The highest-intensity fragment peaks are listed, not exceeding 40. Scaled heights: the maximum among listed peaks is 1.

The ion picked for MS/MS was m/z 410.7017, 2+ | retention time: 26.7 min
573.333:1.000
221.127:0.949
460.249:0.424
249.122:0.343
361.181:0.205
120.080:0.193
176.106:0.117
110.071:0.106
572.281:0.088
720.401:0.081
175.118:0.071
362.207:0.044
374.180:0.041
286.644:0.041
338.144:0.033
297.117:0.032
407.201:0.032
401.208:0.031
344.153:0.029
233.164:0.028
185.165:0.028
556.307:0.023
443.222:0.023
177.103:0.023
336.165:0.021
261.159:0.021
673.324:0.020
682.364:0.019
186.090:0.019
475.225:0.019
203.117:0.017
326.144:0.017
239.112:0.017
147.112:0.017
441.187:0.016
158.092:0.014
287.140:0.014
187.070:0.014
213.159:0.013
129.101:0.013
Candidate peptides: {"FTPTHAF": "high, 95%"}
Modifications: none; Chemical formula: C40H53N9O10; Theoretical neutral mass: 819.3915 Da; Error: -3.3 ppm; Intensity explained: 44%; Backbone bonds with an ion: 4 of 6; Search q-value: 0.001; Organism: Homo sapiens; Neutral mass: 819.389 Da; Cleavage: one end was not made by the enzyme
Peak identities: 110.07 [imm(H)], 120.08 [imm(F)], 221.13 [a2], 239.11 [internal-TH], 249.12 [b2], 286.64 [y5²⁺], 336.17 [internal-PTH], 374.18 [y3], 407.20 [internal-PTHA], 475.23 [y4], 572.28 [y5], 673.32 [y6]

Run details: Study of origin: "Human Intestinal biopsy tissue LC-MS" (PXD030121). The sample derives from Homo sapiens. Recorded for this sample: material: colon biopsy tissue; clinical group: severe ulcerative colitis; treatment: none (no infliximab history). The peptides come from proteins digested with trypsin. The peptide ions were fragmented by HCD; the mass spectrometer was Orbitrap Exploris 480.